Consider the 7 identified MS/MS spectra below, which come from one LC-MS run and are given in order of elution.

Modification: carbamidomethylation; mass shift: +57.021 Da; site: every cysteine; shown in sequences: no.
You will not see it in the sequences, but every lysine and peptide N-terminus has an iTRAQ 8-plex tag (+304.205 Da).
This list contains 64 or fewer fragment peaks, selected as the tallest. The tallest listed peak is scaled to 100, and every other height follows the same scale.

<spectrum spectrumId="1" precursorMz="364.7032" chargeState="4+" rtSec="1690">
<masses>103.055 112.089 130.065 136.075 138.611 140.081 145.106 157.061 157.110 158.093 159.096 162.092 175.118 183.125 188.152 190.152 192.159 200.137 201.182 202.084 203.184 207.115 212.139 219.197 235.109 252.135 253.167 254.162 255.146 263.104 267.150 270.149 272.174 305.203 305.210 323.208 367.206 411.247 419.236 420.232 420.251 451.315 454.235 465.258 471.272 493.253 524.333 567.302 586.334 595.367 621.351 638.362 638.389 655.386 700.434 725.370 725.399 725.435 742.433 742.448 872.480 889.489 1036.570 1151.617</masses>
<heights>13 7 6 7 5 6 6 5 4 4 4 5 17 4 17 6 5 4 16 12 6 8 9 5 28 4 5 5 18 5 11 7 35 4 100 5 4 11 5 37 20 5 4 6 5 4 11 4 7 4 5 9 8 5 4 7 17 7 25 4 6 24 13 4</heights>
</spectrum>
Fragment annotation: 175.118: y1 +R; 272.174: y2 +P; 742.433: y6; 889.489: y7 +F; 1036.570: y8 +F; 420.232: b1 +D; 567.302: b2 +F; 157.110: y1-H2O; 158.093: y1-NH3; 254.162: y2-H2O; 255.146: y2-NH3; 411.247: y3-NH3; 524.333: y4-NH3; 638.362: y5-NH3; 725.399: y6-NH3; 872.480: y7-NH3; 305.210: cleaved tag
Putative peptide: DFFSNLRPR (very high, 99%)
Monoisotopic mass: 1454.7937 Da
Matched intensity: 50%
Protein's organism: Felis catus
Neutral mass: 1454.784 Da

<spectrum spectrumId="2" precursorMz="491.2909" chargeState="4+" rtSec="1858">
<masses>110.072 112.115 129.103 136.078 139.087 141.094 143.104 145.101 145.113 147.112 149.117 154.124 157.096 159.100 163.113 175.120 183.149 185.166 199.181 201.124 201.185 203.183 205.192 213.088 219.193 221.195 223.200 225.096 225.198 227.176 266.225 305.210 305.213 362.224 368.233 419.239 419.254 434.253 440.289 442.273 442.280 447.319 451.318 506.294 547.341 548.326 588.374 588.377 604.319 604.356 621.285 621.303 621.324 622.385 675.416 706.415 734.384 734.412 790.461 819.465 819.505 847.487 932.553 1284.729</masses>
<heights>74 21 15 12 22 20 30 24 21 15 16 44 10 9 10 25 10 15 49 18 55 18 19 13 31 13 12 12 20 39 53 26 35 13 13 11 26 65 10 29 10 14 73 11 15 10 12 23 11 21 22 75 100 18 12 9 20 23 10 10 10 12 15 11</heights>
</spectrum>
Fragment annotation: 451.318: y1 +K; 588.377: y2 +H; 675.416: y3 +S; 419.254: b1 +N; 506.294: b2 +S; 621.324: b3 +D; 734.412: b4 +L; 847.487: b5 +L; 110.072: Imm-H; 305.213: cleaved tag
Putative peptide: NSDLLLLVDSHK (very high, 99%)
Monoisotopic mass: 1961.1407 Da
Matched intensity: 26%
Protein's organism: Felis catus
Neutral mass: 1961.134 Da

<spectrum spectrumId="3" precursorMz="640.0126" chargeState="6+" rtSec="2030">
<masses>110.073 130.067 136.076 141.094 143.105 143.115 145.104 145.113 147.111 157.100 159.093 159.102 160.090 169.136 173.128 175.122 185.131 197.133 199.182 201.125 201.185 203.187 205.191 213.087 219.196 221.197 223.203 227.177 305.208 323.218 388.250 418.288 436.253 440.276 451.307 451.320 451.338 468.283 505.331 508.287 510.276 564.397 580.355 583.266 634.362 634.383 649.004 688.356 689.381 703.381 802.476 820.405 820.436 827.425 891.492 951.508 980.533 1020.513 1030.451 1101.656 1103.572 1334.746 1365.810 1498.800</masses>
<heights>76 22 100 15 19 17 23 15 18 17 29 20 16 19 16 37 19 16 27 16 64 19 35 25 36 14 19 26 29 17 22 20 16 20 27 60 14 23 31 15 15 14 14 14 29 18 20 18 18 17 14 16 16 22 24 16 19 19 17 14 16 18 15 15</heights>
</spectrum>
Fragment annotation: 451.320: y1 +K; 802.476: y4 +VHD; 1334.746: y9; 649.004: y15+++; 505.331: b2 +TV; 634.362: b3 +E; 820.436: b5 +EG; 1020.513: b7 +AE; 1103.572: b8-H2O; 110.073: Imm-H; 136.076: Imm-Y
Putative peptide: TVEEGAETPVYLALLPPDATEPHGQLVHDK (high, 90%)
Monoisotopic mass: 3834.0301 Da
Matched intensity: 27%
Protein's organism: Felis catus
Neutral mass: 3834.032 Da

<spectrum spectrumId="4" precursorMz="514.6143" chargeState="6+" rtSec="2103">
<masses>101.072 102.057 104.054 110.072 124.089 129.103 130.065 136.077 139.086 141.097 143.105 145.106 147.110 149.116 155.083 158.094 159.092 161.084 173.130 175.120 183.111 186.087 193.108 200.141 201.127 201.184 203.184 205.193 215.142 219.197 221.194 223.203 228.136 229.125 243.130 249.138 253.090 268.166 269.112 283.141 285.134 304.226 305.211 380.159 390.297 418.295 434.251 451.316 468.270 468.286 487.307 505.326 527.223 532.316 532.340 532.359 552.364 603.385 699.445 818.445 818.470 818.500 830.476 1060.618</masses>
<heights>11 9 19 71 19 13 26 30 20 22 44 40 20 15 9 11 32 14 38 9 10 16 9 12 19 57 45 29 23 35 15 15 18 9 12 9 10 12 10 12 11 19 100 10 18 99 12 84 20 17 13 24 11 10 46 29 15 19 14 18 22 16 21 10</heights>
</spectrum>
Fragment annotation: 451.316: y1 +K; 552.364: y2 +T; 699.445: y3 +F; 830.476: y4 +M; 418.295: b1 +L; 532.340: b2 +N; 603.385: b3 +A; 818.470: b5 +TN; 390.297: a1; 283.141: int(QPG); 101.072: Imm-Q; 104.054: Imm-M; 110.072: Imm-H; 305.211: cleaved tag
Putative peptide: LNATNIELATVQPGQNFHMFTK (high, 90%)
Monoisotopic mass: 3081.6531 Da
Matched intensity: 36%
Protein's organism: Felis catus
Neutral mass: 3081.642 Da

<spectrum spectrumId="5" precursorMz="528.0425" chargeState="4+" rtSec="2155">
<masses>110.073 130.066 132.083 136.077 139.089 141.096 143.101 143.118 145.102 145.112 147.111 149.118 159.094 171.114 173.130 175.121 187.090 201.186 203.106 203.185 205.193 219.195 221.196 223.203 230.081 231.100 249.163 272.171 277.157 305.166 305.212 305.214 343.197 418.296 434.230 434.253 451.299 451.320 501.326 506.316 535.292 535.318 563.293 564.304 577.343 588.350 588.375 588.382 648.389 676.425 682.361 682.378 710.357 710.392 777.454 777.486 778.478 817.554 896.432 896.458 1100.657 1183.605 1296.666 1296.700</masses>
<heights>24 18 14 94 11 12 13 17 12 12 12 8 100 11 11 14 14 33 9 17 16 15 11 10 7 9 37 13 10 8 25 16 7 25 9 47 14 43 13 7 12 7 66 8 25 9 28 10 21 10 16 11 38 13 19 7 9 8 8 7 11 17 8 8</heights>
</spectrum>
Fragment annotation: 451.320: y1 +K; 588.375: y2 +H; 1100.657: y7; 434.253: b1 +E; 563.293: b2 +E; 710.357: b3 +F; 896.458: b4 +W; 682.378: a3; 110.073: Imm-H; 159.094: Imm-W; 305.212: cleaved tag
Putative peptide: EEFWLGLDNLHK (very high, 99%)
Monoisotopic mass: 2108.1516 Da
Matched intensity: 34%
Protein's organism: Felis catus
Neutral mass: 2108.141 Da

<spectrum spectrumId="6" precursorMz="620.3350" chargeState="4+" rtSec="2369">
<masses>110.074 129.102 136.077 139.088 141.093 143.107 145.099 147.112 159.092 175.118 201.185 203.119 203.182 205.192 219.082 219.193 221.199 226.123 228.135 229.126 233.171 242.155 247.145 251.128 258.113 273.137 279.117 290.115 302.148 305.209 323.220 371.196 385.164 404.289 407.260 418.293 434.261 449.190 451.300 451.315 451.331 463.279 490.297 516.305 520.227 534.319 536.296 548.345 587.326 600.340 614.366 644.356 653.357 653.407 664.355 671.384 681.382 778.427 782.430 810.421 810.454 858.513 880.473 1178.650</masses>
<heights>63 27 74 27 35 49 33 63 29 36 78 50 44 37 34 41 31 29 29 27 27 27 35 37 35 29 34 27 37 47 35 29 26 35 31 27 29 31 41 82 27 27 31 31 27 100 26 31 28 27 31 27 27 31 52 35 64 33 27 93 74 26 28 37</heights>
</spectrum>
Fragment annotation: 451.315: y1 +K; 614.366: y2 +Y; 880.473: y4 +EH; 1178.650: y7 +VQA; 778.427: y10++ +VFM; 463.279: b2 +GT; 534.319: b3 +A; 681.382: b4 +F; 810.421: b5 +E; 516.305: b3-H2O; 782.430: a5; 110.074: Imm-H; 136.077: Imm-Y; 305.209: cleaved tag
Putative peptide: GTAFELVFMVQAEHYK (very high, 99%)
Monoisotopic mass: 2477.3238 Da
Matched intensity: 30%
Protein's organism: Felis catus
Neutral mass: 2477.311 Da

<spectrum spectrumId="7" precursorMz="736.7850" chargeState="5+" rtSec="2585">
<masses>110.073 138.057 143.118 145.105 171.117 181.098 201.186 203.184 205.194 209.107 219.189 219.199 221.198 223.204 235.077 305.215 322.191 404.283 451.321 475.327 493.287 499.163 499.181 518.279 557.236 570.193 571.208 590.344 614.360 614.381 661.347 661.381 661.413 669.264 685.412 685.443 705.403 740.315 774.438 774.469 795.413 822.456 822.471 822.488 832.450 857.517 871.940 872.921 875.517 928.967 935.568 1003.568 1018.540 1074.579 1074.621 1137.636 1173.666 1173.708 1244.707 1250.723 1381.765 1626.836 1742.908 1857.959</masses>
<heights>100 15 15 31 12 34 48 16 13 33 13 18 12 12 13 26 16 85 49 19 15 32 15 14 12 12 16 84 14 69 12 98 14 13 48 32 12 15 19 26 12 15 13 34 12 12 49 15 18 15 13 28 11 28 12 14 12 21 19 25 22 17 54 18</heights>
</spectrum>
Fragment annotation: 451.321: y1 +K; 614.381: y2 +Y; 685.412: y3 +A; 822.471: y4 +H; 935.568: y5 +L; 1137.636: y7 +SD; 1250.723: y8 +L; 1626.836: y12; 404.283: b1 +V; 475.327: b2 +A; 590.344: b3 +D; 661.381: b4 +A; 774.469: b5 +L; 875.517: b6 +T; 1003.568: b7 +Q; 1074.621: b8 +A; 1173.666: b9 +V; 1244.707: b10 +A; 1381.765: b11 +H; 871.940: b14++ +MDD; 857.517: b6-H2O; 1018.540: b17-H2O++; 235.077: int(M[+15.9949]S); 499.163: int(HMDD); 110.073: Imm-H; 305.215: cleaved tag
Putative peptide: VADALTQAVAHMDDLPTAM[+15.9949]SALSDLHAYK (very high, 98%)
Monoisotopic mass: 3678.8847 Da
Matched intensity: 56%
Neutral mass: 3678.889 Da

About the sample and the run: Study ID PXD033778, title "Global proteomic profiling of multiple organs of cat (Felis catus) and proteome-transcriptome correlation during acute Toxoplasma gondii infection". Origin (species): Felis catus. Digestion was done with trypsin. Tandem mass spectra were obtained on TripleTOF 5600.